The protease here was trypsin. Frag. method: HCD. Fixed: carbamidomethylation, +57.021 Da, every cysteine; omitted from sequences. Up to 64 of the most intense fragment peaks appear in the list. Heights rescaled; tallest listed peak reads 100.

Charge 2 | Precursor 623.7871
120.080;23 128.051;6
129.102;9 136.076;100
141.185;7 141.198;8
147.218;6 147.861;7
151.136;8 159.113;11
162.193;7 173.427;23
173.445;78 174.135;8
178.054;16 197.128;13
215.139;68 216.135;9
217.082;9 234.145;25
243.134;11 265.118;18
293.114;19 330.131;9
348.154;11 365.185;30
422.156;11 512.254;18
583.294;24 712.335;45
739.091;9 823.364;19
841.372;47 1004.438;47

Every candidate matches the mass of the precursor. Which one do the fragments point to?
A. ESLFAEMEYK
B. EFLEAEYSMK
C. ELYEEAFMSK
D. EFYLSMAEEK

Pick C, ELYEEAFMSK. Count of matched b and y ions: 1 for A, 1 for B, 8 for C and 0 for D.

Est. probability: 99%
Peak identities: 136.08 -> immonium Y, 215.14 -> a2, 1004.44 -> y8, 841.37 -> y7, 712.34 -> y6, 365.19 -> y3, 234.15 -> y2, 583.29 -> y5, 120.08 -> immonium F, 293.11 -> internal-YE, 823.36 -> y7-H2O, 512.25 -> y4, 265.12 -> internal-YE-CO, 243.13 -> b2, 348.15 -> internal-EAF, 422.16 -> internal-YEE, 330.13 -> internal-EEA, 129.10 -> y1-H2O, 216.14 -> y2-H2O